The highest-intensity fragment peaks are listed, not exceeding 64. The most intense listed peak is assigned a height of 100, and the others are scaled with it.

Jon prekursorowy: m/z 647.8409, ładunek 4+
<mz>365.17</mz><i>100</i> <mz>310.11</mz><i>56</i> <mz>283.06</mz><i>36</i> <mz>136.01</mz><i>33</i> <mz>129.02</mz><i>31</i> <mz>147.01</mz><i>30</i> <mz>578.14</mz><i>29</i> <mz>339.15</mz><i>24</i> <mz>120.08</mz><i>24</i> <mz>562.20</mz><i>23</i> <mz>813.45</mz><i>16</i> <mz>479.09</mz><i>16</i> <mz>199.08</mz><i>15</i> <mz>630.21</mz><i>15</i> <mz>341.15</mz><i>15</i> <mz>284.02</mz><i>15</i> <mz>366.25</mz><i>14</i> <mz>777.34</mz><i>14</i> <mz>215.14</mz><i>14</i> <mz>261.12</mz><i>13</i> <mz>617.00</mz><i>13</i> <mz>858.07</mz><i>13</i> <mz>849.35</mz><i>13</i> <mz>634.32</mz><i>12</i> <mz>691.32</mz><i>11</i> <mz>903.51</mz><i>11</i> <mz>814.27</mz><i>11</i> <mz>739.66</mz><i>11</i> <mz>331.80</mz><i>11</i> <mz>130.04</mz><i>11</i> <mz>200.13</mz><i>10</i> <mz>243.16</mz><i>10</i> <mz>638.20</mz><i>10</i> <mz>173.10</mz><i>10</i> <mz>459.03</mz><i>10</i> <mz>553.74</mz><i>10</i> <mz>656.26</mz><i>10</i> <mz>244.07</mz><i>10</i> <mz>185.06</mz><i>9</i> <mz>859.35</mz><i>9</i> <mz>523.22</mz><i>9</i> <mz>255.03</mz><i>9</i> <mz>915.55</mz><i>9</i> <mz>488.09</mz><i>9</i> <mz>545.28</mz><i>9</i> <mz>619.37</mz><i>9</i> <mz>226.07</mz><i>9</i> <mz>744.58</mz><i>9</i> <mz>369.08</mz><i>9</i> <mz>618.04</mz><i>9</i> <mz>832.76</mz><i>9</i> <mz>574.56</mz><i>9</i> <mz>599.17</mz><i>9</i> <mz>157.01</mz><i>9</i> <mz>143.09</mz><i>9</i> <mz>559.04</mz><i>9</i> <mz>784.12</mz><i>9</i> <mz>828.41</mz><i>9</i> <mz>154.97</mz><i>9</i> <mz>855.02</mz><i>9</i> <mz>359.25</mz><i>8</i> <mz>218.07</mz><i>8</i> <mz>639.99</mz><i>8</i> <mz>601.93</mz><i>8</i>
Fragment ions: 147.01 is y1 +K, 261.12 is y2 +N, 479.09 is y4 +FA, 691.32 is y6 +LV, 903.51 is y8 +VL, 744.58 is y13++, 365.17 is b6++, 129.02 is y1-H2O, 599.17 is b5-NH3, 215.14 is a2, 578.14 is y5 or y15+++, 120.08 is Imm-F
Ranked matches:
#1 ELQNMLQEDELRDAVLLVFANK [firm, 98%]
PTMs: none; Chemical formula: C113H186N30O37S; Theoretical neutral mass: 2587.3316 Da; Precursor mass error: +1.1 ppm; Cleavages seen: 7 of 21; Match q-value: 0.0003

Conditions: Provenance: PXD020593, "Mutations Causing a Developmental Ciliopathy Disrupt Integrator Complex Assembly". The study's record names Drosophila melanogaster and Homo sapiens. The sample: strain: S2. Digestion: trypsin. These spectra were measured on Orbitrap Fusion. Low-resolution MS/MS; allow 0.5 m/z on fragment masses.